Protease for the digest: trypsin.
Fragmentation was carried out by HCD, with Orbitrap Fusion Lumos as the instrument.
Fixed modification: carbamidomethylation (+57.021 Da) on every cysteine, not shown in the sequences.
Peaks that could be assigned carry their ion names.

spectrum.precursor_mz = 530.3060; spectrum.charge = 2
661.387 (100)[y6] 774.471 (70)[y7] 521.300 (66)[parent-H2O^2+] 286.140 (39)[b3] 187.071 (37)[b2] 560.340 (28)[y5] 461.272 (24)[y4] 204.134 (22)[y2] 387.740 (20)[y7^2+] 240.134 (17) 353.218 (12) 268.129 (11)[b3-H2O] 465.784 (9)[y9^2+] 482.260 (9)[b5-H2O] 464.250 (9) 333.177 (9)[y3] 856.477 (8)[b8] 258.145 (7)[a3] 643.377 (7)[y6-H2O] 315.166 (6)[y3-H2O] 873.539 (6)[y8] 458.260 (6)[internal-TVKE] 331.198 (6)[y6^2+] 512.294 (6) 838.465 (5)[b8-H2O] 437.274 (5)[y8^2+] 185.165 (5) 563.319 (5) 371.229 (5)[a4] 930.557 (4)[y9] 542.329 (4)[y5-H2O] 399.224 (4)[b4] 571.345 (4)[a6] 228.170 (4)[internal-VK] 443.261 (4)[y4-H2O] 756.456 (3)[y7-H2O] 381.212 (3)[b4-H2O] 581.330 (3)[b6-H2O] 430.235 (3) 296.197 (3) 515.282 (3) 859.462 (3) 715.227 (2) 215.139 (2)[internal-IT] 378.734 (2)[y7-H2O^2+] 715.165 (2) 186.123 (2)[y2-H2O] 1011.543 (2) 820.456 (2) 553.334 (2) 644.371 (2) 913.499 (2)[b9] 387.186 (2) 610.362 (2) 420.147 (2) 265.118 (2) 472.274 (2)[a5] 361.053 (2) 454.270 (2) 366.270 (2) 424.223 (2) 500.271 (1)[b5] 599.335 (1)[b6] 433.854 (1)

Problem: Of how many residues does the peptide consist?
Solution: The peptide has 10 residues.

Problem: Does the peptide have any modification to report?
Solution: Negative.

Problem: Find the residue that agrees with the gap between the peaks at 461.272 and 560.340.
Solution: The interval measures 99.068 and matches valine (V), residue mass 99.068.

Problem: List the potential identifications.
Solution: EGVITVKEGK 0.99